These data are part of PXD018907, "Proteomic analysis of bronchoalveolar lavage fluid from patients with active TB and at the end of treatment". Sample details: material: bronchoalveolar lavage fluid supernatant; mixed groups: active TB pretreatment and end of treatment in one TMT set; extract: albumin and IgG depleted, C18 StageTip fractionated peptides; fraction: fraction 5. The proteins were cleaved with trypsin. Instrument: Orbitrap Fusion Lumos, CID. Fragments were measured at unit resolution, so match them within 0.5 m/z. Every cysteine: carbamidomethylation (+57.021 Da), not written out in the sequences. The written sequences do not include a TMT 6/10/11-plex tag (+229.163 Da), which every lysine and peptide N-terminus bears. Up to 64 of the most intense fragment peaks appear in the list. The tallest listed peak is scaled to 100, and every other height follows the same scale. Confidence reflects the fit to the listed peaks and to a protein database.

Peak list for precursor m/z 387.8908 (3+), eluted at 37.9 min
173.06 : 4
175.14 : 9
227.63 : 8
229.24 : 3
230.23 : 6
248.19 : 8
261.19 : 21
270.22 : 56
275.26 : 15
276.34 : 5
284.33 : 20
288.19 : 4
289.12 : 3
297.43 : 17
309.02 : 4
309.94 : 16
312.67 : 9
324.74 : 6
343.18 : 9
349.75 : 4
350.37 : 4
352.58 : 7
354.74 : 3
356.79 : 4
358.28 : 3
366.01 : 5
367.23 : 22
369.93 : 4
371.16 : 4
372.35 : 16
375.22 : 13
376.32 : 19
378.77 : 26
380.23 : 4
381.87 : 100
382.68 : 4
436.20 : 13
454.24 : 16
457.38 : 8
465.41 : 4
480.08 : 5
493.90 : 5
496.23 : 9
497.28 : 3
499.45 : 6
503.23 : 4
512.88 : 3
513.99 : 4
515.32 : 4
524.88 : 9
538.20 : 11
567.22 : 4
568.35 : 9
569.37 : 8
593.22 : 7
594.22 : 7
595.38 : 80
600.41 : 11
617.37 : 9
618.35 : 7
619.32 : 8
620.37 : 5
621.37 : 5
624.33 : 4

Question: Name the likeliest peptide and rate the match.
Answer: HSIGYSIR
Probability: 0.99

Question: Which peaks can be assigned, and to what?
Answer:
- y1, 175.14
- b3++, 284.33
- y2, 288.19
- b4++, 312.67
- y6++, 354.74
- b1, 367.23
- y3, 375.22
- precursor-H2O+++, 381.87
- b2-H2O, 436.20
- b2, 454.24
- y4, 538.20
- y5, 595.38
- b4, 624.33

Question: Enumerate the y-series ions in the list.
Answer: y1, y2, y3, y4, y5 and y6.

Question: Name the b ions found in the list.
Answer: b1, b2, b3 and b4.

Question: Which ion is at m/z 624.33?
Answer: m/z 624.33 = b4; the first 4 residues (HSIG), charge 1+.